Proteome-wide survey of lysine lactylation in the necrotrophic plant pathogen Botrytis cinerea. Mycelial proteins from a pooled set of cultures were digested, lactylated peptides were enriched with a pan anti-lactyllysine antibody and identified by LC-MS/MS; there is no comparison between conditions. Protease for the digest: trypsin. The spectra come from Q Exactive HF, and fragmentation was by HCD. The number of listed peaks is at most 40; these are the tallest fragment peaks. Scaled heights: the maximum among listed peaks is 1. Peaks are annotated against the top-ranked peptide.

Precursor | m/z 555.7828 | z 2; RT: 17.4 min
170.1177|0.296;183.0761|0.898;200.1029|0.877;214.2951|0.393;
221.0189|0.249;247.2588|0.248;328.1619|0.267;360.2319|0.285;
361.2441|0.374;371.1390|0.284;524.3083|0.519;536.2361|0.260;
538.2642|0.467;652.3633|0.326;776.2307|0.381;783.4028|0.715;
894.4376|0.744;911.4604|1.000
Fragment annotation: y2 +K(hib)K = 361.24 | y3 +Y = 524.31 | y4 +Q = 652.36 | y5 +M = 783.40 | y6 +Q = 911.46 | b2 +AQ = 200.10 | b3 +Q = 328.16 | y6-NH3 = 894.44 | b2-NH3 = 183.08
Putative IDs:
#1 AQQMQYK(hib)K, highly likely
PTMs: hydroxyisobutyrylation on K7 | Chemical formula: C48H79N13O15S | Precursor mass error: -2.6 ppm | Matched intensity: 67% | Bond coverage: 5 of 7 | Measured neutral mass: 1109.551 Da | Order taken from the database: A1-Q2, K7-K8